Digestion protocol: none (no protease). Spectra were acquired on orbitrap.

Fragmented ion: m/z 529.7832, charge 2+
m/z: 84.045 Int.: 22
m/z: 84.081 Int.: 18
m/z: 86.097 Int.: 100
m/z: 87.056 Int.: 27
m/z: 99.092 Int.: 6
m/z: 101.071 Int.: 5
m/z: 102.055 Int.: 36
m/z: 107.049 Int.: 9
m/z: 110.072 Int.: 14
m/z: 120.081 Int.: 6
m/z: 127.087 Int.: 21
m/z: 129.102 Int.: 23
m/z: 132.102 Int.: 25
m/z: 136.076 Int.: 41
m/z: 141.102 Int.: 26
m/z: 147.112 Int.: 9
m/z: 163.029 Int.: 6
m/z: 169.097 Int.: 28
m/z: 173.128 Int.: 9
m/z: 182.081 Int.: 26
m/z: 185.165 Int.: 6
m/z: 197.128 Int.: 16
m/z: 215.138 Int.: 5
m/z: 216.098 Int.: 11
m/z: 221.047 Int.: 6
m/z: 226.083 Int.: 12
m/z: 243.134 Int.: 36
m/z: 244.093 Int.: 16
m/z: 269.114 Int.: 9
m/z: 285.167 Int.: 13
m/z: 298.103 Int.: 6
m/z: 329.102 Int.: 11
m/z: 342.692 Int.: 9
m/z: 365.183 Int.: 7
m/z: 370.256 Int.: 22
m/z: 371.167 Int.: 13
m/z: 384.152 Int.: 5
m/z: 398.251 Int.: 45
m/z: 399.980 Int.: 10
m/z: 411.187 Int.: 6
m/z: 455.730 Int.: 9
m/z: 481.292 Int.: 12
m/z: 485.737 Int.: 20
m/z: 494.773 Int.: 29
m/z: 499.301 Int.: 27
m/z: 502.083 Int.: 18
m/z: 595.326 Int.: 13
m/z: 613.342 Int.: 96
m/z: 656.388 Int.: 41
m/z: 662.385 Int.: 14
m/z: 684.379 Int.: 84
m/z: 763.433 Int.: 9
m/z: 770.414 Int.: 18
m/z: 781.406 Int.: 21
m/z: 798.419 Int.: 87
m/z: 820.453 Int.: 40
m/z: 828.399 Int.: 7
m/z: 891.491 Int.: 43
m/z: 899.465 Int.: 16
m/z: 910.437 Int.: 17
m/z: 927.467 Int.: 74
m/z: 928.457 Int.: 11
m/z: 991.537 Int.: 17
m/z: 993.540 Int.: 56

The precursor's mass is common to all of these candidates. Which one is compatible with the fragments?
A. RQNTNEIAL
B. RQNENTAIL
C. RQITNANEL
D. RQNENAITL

(C)

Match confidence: 99%
Peak annotations: y1 = 132.10 | b2 = 285.17 | b3 = 398.25 | b4 = 499.30 | b5 = 613.34 | b6 = 684.38 | b6 2+ = 342.69 | b7 = 798.42 | b8 = 927.47 | y2-H2O = 243.13 | b4-H2O = 481.29 | b5-H2O = 595.33 | b8-NH3 = 910.44 | a3 = 370.26 | a6 = 656.39 | a8 = 899.47 | IT-H2O internal = 197.13 | IT internal = 215.14 | TN internal = 216.10 | NE-H2O internal = 226.08 | NE internal = 244.09 | Imm-E-H2O = 84.05 | Imm-L/I = 86.10 | Imm-N = 87.06 | Imm-Q = 101.07 | Imm-E = 102.06
Likely interfering peptide: APAGTTSSRVL, charge 2, m/z 530.29; its peaks: b2 = 169.10 | y6 = 662.39 | y7 = 763.43 | y8 = 820.45 | y9 = 891.49